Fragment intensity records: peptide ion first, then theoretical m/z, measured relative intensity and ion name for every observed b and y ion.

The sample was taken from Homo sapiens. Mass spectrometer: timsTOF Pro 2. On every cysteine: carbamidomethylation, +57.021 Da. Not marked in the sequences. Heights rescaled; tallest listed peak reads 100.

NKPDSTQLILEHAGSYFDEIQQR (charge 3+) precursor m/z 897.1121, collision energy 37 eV
```text
(1313.612,14) y11
(1288.143,54) y22++
(1242.575,53) y10
(1224.095,57) y21++
(1185.553,24) y9
(1175.569,82) y20++
(1008.987,95) b18++
(951.473,88) b17++
(935.458,84) y7
(903.444,50) y15++
(884.447,42) b8
(790.360,60) y13++
(771.363,89) b7
(725.839,62) y12++
(724.381,62) b13++
(688.862,100) b12++
(673.363,83) y5
(643.305,9) b6
(544.320,42) y4
(455.225,77) b4
(303.178,52) y2
(243.145,94) b2
```

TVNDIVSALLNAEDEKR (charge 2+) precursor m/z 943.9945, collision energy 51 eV
```text
(1457.796,4) y13
(1344.712,39) y12
(1245.643,45) y11
(1158.611,40) y10
(1087.574,31) y9
(974.490,50) y8
(861.406,34) y7
(800.415,8) b8
(747.363,72) y6
(676.326,51) y5
(642.346,15) b6
(432.257,52) y3
(430.193,100) b4
```

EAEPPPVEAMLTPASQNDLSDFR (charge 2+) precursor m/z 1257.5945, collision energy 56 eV
```text
(1350.628,40) y12
(1265.608,53) b12
(1249.581,54) y11
(866.400,57) y7
(849.399,100) b8
(720.356,46) b7
(637.330,77) y5
```